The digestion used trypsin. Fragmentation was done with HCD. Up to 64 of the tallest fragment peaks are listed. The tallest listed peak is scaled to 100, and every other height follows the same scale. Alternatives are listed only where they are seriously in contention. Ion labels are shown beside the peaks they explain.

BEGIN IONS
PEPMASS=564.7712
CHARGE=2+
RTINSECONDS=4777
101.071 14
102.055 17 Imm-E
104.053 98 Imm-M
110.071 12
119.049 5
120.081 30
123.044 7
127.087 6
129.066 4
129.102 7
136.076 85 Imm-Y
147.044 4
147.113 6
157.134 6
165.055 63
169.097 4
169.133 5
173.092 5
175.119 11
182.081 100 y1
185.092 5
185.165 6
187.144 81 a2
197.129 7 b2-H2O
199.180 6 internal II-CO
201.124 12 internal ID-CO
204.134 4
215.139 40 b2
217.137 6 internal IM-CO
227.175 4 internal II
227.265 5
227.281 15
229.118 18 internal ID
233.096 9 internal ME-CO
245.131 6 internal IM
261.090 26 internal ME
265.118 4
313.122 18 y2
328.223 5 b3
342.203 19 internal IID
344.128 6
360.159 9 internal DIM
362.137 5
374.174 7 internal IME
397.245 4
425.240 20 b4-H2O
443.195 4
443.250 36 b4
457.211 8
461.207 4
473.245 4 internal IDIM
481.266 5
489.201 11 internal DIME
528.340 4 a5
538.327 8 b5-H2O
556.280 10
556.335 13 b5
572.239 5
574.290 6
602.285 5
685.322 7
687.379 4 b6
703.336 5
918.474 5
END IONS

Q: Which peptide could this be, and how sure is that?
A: TIIDIMEMY - high

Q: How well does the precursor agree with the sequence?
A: A theoretical m/z of 564.7694 puts the error at +3.2 ppm.

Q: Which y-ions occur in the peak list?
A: y1 and y2.

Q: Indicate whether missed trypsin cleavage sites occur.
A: No site was missed.

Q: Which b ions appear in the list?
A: b2, b3, b4, b5 and b6.